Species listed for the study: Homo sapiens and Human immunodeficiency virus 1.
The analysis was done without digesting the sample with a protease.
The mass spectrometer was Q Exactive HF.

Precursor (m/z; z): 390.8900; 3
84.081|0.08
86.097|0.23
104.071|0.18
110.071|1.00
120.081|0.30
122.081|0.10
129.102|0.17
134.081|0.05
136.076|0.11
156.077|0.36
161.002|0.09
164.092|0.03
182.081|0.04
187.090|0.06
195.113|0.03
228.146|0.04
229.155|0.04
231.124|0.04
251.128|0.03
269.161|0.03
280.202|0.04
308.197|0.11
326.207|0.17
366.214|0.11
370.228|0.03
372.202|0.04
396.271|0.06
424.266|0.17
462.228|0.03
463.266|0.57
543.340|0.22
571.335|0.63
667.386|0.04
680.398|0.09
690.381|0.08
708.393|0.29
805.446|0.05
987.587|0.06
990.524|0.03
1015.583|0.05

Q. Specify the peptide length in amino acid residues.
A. 10 amino acid residues.

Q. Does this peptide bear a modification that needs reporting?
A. No modifications to list.

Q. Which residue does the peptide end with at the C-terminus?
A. Histidine, written H.

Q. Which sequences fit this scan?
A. {"RAPVFHPPIH": "confident, 99%"}

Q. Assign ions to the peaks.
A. 110.071: immonium H, 571.335: b_5, 463.266: y_4, 156.077: y_1, 120.081: immonium F, 708.393: b_6, 86.097: immonium L/I, 543.340: a_5, 424.266: b_4, 366.214: y_3, 308.197: internal-PPI, 680.398: a_6, 690.381: b_6-H2O, 396.271: a_4, 987.587: a_9, 1015.583: b_9, 805.446: b_7, 228.146: b_2, 195.113: internal-PP, 269.161: y_2

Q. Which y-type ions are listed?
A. y1, y2, y3 and y4.